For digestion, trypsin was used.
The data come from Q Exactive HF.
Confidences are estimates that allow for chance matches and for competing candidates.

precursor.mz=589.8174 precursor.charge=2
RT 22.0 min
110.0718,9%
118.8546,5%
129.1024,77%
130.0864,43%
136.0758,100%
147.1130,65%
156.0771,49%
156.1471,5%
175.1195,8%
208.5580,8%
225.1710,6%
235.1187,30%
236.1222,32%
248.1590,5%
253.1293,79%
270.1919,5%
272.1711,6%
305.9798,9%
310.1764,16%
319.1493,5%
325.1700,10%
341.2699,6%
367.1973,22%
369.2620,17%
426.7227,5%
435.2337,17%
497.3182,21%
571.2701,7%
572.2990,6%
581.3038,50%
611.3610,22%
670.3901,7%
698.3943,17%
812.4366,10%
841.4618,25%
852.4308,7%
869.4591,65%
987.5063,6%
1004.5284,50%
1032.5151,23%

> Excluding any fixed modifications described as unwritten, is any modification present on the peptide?
Modifications to report: none.

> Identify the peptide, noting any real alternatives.
RIVQNSNGYK
Conf.: 99%
Other possibilities: n/a

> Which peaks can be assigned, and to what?
y1	147.1130
y2	310.1764
y3	367.1973
b2	270.1919
b3	369.2620
b4	497.3182
b5	611.3610
b6	698.3943
b7	812.4366
b8	869.4591
b8^2+	435.2337
b9	1032.5151
y1-H2O	129.1024
y1-NH3	130.0864
b8-NH3	852.4308
b8-NH3^2+	426.7227
a3	341.2699
a8	841.4618
a9	1004.5284
precursor-NH3^2+	581.3038
imm(Y)	136.0758

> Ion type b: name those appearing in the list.
b2, b3, b4, b5, b6, b7, b8 and b9.

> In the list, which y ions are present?
y1, y2 and y3.